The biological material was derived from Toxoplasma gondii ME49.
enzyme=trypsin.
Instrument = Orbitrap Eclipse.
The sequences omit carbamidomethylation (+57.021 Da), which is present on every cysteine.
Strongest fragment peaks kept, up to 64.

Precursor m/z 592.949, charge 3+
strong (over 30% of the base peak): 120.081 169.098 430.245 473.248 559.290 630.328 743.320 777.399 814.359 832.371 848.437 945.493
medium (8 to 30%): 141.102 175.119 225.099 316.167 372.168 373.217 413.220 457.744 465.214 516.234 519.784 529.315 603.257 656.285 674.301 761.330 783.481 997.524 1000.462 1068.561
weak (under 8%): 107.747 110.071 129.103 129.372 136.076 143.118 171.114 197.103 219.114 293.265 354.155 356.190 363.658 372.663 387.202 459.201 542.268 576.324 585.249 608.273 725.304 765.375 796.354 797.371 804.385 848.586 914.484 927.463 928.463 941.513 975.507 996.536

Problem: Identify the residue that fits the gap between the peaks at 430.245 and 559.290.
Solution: The gap is 129.045, which matches glutamate (E), residue mass 129.043.

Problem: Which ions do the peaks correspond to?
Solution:
175.119  y1
373.217  y3
430.245  y4
559.290  y5
630.328  y6
777.399  y7
848.437  y8
945.493  y9
473.248  y9^2
225.099  b2
372.168  b3
459.201  b4
516.234  b5
603.257  b6
674.301  b7
761.330  b8
832.371  b9
465.214  b10^2
1000.462  b11
356.190  y3-NH3
413.220  y4-NH3
542.268  y5-NH3
927.463  y9-H2O
928.463  y9-NH3
354.155  b3-H2O
585.249  b6-H2O
656.285  b7-H2O
743.320  b8-H2O
814.359  b9-H2O
197.103  a2
141.102  internal-AP-CO
169.098  internal-AP
219.114  internal-AF
316.167  internal-PAF
110.071  imm. H
120.081  imm. F

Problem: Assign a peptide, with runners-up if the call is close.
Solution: SHFSGSASAPAFAEGPTR (very strong, 99%)